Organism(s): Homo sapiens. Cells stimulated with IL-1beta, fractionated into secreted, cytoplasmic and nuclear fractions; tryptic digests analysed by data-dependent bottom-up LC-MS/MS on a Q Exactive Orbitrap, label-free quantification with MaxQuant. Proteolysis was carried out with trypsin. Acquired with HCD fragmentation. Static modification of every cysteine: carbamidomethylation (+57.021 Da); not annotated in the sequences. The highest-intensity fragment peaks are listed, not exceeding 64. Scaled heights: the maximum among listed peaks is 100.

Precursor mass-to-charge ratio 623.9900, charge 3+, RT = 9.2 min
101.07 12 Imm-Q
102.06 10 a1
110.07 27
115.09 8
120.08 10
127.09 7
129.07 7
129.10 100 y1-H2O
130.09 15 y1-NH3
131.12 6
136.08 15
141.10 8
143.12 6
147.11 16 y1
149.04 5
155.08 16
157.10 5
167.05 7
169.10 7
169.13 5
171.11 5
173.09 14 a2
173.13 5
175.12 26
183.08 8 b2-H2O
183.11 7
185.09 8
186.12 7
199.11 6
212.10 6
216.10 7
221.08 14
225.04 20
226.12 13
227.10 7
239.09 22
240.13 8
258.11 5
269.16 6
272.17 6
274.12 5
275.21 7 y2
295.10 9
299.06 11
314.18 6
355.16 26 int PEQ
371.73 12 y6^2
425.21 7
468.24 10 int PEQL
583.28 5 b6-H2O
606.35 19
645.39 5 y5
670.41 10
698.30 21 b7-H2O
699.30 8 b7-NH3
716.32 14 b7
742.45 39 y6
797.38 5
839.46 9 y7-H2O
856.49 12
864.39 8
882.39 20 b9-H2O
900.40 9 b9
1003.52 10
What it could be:
* EANSKADPSLN[Deamidated]PEQLKK, 65%
* EANSKADPSLNPEQLKK as its M+1 isotope, 25%
Protein's organism: Homo sapiens
Observed mass: 1868.948 Da